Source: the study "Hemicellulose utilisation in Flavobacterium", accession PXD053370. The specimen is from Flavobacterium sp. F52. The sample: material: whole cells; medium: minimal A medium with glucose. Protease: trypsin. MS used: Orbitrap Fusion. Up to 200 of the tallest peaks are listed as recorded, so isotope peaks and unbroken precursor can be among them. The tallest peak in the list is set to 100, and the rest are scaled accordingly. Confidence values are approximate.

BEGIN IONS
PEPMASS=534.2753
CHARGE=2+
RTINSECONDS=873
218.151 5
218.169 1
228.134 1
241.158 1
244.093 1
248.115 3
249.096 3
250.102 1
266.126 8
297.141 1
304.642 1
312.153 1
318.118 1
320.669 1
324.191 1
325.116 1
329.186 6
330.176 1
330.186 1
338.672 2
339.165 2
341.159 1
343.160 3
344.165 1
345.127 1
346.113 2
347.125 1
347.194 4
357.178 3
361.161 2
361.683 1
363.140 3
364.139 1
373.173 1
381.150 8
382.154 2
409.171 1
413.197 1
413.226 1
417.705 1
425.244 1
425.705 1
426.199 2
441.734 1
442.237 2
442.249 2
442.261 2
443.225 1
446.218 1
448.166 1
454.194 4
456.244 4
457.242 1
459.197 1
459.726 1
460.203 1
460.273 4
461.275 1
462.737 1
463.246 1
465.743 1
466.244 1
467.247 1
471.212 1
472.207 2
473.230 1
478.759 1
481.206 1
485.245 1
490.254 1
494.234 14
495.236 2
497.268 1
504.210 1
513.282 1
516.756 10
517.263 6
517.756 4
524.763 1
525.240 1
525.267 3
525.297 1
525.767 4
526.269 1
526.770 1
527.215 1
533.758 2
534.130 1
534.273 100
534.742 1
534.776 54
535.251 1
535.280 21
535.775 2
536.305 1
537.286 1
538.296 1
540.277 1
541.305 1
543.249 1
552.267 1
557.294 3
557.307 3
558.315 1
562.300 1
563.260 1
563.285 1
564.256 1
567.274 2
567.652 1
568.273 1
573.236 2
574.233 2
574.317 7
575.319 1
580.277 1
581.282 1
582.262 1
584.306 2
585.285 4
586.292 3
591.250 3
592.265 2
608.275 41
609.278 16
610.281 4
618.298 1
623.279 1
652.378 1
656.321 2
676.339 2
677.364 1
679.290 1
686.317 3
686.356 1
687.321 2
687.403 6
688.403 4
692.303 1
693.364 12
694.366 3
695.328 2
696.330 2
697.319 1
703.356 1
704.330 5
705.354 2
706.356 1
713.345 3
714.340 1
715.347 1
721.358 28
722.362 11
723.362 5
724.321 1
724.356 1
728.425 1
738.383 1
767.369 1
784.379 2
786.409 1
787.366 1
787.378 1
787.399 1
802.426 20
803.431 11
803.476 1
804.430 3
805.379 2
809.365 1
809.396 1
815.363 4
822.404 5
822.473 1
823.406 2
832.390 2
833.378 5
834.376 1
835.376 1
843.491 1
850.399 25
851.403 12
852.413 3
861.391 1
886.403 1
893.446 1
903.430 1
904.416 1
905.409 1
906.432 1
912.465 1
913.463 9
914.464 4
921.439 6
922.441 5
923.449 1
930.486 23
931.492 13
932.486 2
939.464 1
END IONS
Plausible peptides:
* HQDLNLEAK [confident, 99%]
Modifications: none
Chemical formula: C45H74N14O16
Theoretical neutral mass: 1066.5407 Da
Explained intensity: 77%
Neutral mass: 1066.536 Da
Order not shown by the fragments: none
Explained peaks:
- 218.151: y2
- 228.134: LN internal
- 244.093: QD internal
- 248.115: b2-H2O
- 249.096: b2-NH3
- 250.102: b2-NH3 M+1
- 266.126: b2
- 304.642: b5^2
- 329.186: y3-H2O
- 330.186: y3-H2O M+1
- 343.160: DLN internal
- 344.165: DLN internal M+1
- 347.194: y3
- 357.178: QDL internal
- 363.140: b3-H2O
- 381.150: b3
- 382.154: b3 M+1
- 425.705: b7^2
- 442.261: y4-H2O
- 456.244: DLNL internal
- 460.273: y4
- 461.275: y4 M+1
- 465.743: y8^2
- 466.244: y8^2 M+1
- 494.234: b4
- 495.236: b4 M+1
- 525.267: prec-H2O^2
- 525.767: prec-NH3^2
- 526.269: prec-NH3^2 M+1
- 526.770: prec-NH3^2 M+2
- 534.273: prec^2
- 534.776: prec^2 M+1
- 535.280: prec^2 M+2
- 557.294: y5-NH3
- 574.317: y5
- 575.319: y5 M+1
- 580.277: a5
- 591.250: b5-NH3
- 608.275: b5
- 609.278: b5 M+1
- 610.281: b5 M+2
- 687.403: y6
- 688.403: y6 M+1
- 693.364: a6
- 694.366: a6 M+1
- 703.356: b6-H2O
- 704.330: b6-NH3
- 721.358: b6
- 722.362: b6 M+1
- 723.362: b6 M+2
- 802.426: y7
- 803.431: y7 M+1
- 804.430: y7 M+2
- 822.404: a7
- 823.406: a7 M+1
- 832.390: b7-H2O
- 833.378: b7-NH3
- 834.376: b7-NH3 M+1
- 835.376: b7-NH3 M+2
- 850.399: b7
- 851.403: b7 M+1
- 852.413: b7 M+2
- 893.446: a8
- 903.430: b8-H2O
- 904.416: b8-NH3
- 912.465: y8-H2O
- 913.463: y8-NH3
- 914.464: y8-NH3 M+1
- 921.439: b8
- 922.441: b8 M+1
- 923.449: b8 M+2
- 930.486: y8
- 931.492: y8 M+1